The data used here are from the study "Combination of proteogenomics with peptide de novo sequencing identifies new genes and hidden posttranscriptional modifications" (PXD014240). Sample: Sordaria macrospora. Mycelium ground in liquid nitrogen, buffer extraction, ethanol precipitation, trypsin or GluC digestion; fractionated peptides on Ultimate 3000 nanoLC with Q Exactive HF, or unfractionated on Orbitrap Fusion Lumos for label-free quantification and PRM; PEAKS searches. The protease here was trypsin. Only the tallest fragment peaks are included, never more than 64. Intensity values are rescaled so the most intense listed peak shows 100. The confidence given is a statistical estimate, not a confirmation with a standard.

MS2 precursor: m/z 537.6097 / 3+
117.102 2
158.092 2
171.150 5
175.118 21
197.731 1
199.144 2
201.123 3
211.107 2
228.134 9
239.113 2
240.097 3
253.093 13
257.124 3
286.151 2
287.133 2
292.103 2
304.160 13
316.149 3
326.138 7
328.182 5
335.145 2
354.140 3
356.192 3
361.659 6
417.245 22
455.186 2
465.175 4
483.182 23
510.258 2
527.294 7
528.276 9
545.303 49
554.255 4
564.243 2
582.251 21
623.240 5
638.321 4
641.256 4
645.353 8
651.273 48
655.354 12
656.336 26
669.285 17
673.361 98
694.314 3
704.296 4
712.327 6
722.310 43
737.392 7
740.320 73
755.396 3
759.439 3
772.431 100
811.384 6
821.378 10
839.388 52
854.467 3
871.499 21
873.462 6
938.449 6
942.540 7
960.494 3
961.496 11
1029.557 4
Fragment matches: y1-NH3 (158.09) | internal-VV-CO (171.15) | y1 (175.12) | internal-VV (199.14) | internal-VQ (228.13) | b2 (253.09) | internal-QQ (257.12) | y2-H2O (286.15) | y2-NH3 (287.13) | y2 (304.16) | internal-EVS (316.15) | b6-H2O++ (326.14) | y5-H2O++ (328.18) | b6++ (335.15) | b3 (354.14) | internal-VQQ (356.19) | b7-H2O++ (361.66) | y3 (417.25) | a4 (455.19) | b4-H2O (465.18) | b4 (483.18) | y4-H2O (527.29) | y4-NH3 (528.28) | y4 (545.30) | a5 (554.26) | b5-H2O (564.24) | b5 (582.25) | b6-H2O (651.27) | y5-H2O (655.35) | y5-NH3 (656.34) | b6 (669.29) | y5 (673.36) | a7 (712.33) | b7-H2O (722.31) | b7 (740.32) | y6-NH3 (755.40) | y6 (772.43) | b8-H2O (821.38) | b8 (839.39) | y7-NH3 (854.47) | y7 (871.50) | b9 (938.45) | y8 (942.54)
Candidate sequences:
1. HDTEVSAVVQQLER: almost certain, 99%
Chemical formula: C67H111N21O25
Matched intensity: 90%
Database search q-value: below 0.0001